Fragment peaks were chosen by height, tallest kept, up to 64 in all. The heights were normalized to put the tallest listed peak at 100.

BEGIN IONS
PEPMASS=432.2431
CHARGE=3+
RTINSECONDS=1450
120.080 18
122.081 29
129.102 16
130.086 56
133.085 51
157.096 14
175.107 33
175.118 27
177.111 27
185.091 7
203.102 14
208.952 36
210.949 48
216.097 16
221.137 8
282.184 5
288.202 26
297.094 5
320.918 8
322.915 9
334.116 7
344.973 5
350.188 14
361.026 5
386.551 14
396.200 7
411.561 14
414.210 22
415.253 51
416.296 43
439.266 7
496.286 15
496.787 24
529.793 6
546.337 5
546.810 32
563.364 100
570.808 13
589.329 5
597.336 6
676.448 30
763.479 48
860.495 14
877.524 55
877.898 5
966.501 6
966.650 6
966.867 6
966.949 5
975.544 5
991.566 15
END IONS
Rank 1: TTTNNSIFKIR
Match confidence: 99%
Elemental formula: C56H95N17O18; Mass error: +2.6 ppm; Bond coverage: 10 of 10; Protein: aspartate--tRNA ligase (SS50377_10899, V6M612); Protein's organism: Spironucleus salmonicida; Neutral mass: 1293.707 Da
Matched peaks: [(120.080, "immonium F"), (175.107, "a2"), (175.118, "y1"), (185.091, "b2-H2O"), (203.102, "b2"), (216.097, "internal TN"), (282.184, "y4++"), (288.202, "y2"), (416.296, "y3"), (439.266, "y7++"), (496.286, "y8++"), (546.337, "y4-NH3"), (546.810, "y9++"), (563.364, "y4"), (597.336, "y10++"), (676.448, "y5"), (763.479, "y6"), (860.495, "y7-NH3"), (877.524, "y7"), (991.566, "y8")]

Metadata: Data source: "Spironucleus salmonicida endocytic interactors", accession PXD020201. Species of origin: Spironucleus salmonicida. The digesting enzyme was trypsin. Acquired on Orbitrap Fusion Lumos.